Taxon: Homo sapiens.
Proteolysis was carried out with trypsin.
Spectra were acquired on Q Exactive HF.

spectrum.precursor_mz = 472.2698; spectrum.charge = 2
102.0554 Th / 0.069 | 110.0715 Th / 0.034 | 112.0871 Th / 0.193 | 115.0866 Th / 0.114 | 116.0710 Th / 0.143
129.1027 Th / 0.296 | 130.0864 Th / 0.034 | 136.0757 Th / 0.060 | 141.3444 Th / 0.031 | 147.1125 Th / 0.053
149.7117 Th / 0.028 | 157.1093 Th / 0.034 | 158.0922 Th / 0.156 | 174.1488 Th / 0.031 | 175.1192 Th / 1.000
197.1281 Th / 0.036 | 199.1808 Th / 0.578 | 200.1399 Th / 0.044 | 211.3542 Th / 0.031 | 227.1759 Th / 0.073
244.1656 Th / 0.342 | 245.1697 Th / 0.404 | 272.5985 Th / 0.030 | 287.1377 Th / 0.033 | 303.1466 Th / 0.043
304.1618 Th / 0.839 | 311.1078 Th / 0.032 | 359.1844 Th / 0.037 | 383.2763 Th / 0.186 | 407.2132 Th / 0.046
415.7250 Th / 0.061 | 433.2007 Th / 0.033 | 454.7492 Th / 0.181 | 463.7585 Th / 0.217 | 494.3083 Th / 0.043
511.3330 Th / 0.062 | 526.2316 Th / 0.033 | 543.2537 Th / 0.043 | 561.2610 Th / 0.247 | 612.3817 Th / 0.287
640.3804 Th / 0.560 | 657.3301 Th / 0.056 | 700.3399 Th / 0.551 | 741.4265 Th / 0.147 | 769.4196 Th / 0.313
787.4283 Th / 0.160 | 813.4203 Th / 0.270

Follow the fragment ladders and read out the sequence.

At charge 2+, a precursor m/z of 472.2698 gives a neutral mass of 942.525 Da.

The y series is read from the C-terminus and starts from water plus a proton (19.018):
y1 175.1192: +156.1014 = R
y2 304.1618: +129.0426 = E
y3 433.2007: +129.0389 = E
y4 561.2610: +128.0603 = Q
Gap from the last y ion to MH+: 382.27 = an open gap

Reading the b ions from the N-terminus, with a proton (1.007) as the start:
b2 227.1759: +226.1686 = a gap consistent with L/I + L/I
b3 383.2763: +156.1004 = R
b4 511.3330: +128.0567 = Q
b5 640.3804: +129.0474 = E
b6 769.4196: +129.0392 = E
Subtract the last b ion from the whole peptide (MH+, less water): 156.10 = R

What the steps support is [gap 226.1686]RQEER; they leave the rest open.

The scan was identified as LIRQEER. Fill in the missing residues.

The gap of 226.1686 is LI, calculated 226.168.
Its calculated mass is 942.525 Da, and the precursor gives 942.525.

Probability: 0.99
Identified fragments: [(102.0554, "immonium E"), (112.0871, "immonium R-NH3"), (157.1093, "y1-H2O+"), (158.0922, "y1-NH3+"), (175.1192, "y1+"), (199.1808, "a2+"), (227.1759, "b2+"), (287.1377, "y2-NH3+"), (304.1618, "y2+"), (359.1844, "y5++"), (383.2763, "b3+"), (407.2132, "y6-NH3++"), (415.7250, "y6++"), (433.2007, "y3+"), (463.7585, "p-NH3++"), (494.3083, "b4-NH3+"), (511.3330, "b4+"), (543.2537, "y4-H2O+"), (561.2610, "y4+"), (612.3817, "a5+"), (640.3804, "b5+"), (700.3399, "y5-NH3+"), (741.4265, "a6+"), (769.4196, "b6+"), (813.4203, "y6-NH3+")]